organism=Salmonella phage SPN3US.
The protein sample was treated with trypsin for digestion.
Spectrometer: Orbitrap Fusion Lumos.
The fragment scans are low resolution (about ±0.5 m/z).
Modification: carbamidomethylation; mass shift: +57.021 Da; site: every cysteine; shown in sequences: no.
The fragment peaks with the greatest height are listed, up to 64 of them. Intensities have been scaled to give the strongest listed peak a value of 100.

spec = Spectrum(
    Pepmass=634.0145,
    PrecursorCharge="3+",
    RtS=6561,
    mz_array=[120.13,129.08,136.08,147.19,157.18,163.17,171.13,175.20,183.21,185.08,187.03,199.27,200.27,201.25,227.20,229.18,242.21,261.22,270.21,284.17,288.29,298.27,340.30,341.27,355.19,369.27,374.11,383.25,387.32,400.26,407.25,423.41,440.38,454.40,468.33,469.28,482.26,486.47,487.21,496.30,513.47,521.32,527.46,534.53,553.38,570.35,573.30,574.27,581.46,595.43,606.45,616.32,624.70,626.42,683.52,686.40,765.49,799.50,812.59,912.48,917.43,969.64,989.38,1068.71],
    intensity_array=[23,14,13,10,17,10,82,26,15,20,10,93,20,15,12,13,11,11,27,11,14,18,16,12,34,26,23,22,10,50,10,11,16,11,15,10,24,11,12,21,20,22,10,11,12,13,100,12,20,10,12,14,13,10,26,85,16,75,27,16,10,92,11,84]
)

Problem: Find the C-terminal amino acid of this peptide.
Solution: Arginine (R)

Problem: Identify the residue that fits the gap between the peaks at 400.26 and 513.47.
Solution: For a gap of 113.21, the match is leucine or isoleucine (L/I), with residue mass 113.08.

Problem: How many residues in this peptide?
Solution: Peptide length = 17 residues.

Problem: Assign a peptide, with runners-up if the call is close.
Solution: LFLM(+15.99)PLEEVEGILPGAR (confidence 99%)

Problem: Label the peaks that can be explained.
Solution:
m/z 799.50: b14^2
m/z 400.26: y4
m/z 812.59: y8
m/z 175.20: y1
m/z 683.52: y7
m/z 120.13: imm F
m/z 383.25: y4-NH3
m/z 521.32: b4
m/z 513.47: y5
m/z 157.18: y1-H2O
m/z 229.18: y2-NH3
m/z 486.47: b8-H2O^2
m/z 261.22: b2
m/z 626.42: y6

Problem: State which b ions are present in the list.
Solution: b2, b4 and b14.

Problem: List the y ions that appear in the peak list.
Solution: y1, y4, y5, y6, y7 and y8.